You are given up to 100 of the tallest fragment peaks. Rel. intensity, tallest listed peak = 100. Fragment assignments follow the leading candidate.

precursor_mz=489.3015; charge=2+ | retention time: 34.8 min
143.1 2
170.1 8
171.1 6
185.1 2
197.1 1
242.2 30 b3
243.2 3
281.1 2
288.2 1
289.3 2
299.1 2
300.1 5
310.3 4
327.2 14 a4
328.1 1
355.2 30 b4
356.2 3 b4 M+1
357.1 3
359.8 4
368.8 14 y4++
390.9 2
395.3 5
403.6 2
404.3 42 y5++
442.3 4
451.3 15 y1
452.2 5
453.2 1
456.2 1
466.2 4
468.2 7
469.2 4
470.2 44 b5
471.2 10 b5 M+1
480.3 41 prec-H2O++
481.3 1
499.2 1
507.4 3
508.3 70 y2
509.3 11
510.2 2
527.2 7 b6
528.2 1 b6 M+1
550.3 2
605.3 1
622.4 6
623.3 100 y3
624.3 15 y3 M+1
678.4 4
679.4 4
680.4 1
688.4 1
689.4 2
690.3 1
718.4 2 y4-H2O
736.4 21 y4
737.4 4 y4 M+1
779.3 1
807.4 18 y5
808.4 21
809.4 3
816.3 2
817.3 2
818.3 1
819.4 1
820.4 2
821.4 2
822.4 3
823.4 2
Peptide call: GIALDGK(tmtpro)
Probability correct: 85%
Next best: GLALDGK(tmtpro), probability 15%
Leucine and isoleucine cannot be told apart here.
PTMs: a TMTpro tag on K7; Elemental formula: C37[13C]7H77N9[15N]2O13; Intensity explained: 75%; Bond coverage: 5 of 6; Residues whose order the peaks leave open: G1-I2

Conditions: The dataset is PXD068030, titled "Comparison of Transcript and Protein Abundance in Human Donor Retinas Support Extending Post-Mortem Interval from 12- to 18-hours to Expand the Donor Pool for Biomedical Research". Derived from Homo sapiens. Sample conditions: material: retina (macular punch inferior to fovea); mixed in multiplex: post-mortem interval 12 h and 18 h, 7 donors; fraction: high pH fraction 20% acetonitrile. The enzyme used for digestion was trypsin. The mass spectrometer used was Orbitrap Eclipse, with CID as the fragmentation method. Expect fragment mass errors of up to 0.5 m/z.